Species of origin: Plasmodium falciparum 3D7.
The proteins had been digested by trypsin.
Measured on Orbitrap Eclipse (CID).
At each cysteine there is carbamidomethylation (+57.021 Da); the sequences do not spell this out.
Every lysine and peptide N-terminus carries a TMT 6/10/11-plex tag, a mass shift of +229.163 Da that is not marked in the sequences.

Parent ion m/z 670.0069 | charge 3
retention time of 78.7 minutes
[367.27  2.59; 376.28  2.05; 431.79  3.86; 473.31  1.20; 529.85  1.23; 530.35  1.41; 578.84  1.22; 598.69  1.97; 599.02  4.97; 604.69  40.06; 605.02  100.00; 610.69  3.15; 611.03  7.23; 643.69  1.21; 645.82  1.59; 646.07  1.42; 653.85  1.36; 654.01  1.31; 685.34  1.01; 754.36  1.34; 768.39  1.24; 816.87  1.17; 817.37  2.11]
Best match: YYES[Phospho]IT[Phospho]EKK, 0.90
Modified residues: phosphorylation on S4 and phosphorylation on T6 | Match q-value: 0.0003 | Precursor neutral mass: 2006.999 Da | Order not shown by the fragments: Y1-E3, I5-T6
Annotation: 376.28 y1, 367.27 y2^2, 431.79 y3^2, 578.84 y5^2, 685.34 b3, 816.87 b8^2, 473.31 y4-98^2, 529.85 y5-98^2, 754.36 b4-98, 530.35 y5-98^2 13C, 817.37 b8^2 13C